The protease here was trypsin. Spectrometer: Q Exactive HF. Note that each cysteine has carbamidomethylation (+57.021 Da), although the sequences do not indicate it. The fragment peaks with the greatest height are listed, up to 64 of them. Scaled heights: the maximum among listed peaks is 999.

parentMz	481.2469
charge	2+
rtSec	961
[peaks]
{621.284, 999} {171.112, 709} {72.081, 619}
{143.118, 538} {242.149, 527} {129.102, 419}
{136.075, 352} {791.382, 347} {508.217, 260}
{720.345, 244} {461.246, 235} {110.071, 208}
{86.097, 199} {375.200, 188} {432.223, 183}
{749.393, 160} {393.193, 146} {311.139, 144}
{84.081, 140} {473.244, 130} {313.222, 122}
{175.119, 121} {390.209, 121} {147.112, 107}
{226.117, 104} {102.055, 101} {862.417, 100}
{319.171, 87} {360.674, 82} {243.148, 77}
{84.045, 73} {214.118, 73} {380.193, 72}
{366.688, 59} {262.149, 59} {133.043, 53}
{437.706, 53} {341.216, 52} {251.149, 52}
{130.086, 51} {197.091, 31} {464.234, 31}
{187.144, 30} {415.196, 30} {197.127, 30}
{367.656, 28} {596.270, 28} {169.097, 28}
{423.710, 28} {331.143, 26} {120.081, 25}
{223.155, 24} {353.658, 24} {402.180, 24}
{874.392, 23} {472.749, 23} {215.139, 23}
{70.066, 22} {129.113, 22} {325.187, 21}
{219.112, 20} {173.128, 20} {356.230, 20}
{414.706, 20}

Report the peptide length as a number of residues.
10 residues long.

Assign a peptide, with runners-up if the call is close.
VAAVCAAGSR
Estimated confidence: near certain, 99%

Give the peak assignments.
y6 621.28, b2 171.11, V immonium 72.08, a2 143.12, b3 242.15, y8 791.38, y7 720.35, y5 461.25, y6^2+ 311.14, a4 313.22, y1 175.12, y4 390.21, y9 862.42, y3 319.17, y7^2+ 360.67, y2 262.15, C(cam) immonium 133.04, b4 341.22, internal-AVC 331.14, internal-AAVC 402.18, R immonium 129.11